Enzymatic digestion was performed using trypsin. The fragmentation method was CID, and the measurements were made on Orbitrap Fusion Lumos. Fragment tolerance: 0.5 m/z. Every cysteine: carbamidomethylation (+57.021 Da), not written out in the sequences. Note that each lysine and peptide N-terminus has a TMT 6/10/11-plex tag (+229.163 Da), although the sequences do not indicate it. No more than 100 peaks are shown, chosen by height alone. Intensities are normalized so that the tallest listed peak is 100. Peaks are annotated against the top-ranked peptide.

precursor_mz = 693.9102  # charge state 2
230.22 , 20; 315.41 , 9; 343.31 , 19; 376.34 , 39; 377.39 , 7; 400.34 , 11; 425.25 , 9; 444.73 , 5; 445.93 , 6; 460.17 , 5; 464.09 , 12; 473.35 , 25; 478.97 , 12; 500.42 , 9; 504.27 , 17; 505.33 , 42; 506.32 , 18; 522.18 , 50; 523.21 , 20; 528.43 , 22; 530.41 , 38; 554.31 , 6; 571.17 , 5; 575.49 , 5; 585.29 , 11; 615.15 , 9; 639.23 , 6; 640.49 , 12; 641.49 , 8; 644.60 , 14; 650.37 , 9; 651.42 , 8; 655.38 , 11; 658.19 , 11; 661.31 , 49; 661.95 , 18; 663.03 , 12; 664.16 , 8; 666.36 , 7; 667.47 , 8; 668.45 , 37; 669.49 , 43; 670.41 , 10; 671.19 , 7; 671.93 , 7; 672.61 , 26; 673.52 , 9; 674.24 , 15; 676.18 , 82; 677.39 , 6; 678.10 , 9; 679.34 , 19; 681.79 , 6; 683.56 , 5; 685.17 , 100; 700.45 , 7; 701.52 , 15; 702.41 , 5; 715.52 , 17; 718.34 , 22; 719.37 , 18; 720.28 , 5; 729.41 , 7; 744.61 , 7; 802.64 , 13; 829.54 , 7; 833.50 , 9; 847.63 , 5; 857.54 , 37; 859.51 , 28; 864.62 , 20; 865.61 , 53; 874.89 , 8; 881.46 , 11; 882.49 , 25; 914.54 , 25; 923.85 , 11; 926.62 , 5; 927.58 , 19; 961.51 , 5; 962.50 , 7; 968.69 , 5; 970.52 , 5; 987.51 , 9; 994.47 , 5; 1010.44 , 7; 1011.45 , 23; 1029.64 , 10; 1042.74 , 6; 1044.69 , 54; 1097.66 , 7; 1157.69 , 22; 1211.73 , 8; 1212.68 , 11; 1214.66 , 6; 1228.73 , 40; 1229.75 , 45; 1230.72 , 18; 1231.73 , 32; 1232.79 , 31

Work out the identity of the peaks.
376.34 y1 +K, 473.35 y2 +P, 530.41 y3 +G, 715.52 y5 +GQ, 802.64 y6 +S, 859.51 y7 +G, 987.51 y8 +Q, 1044.69 y9 +G, 343.31 b1 +L, 400.34 b2 +G, 528.43 b3 +Q, 585.29 b4 +G, 729.41 b6 +SG, 857.54 b7 +Q, 914.54 b8 +G, 1011.45 b9 +P, 640.49 y4-H2O, 970.52 y8-NH3, 655.38 b5-NH3, 315.41 a1, 500.42 a3, 701.52 a6, 829.54 a7, 685.17 parent-H2O++, 377.39 y1 13C

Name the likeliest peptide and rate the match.
1. LGQGSGQGPK (confident, 99%)

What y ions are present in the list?
y1, y2, y3, y5, y6, y7, y8 and y9.

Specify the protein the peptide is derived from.
EF-hand calcium-binding domain-containing protein 4B (CRACR2A, Q9BSW2), residues 15 to 24.

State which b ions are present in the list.
b1, b2, b3, b4, b6, b7, b8 and b9.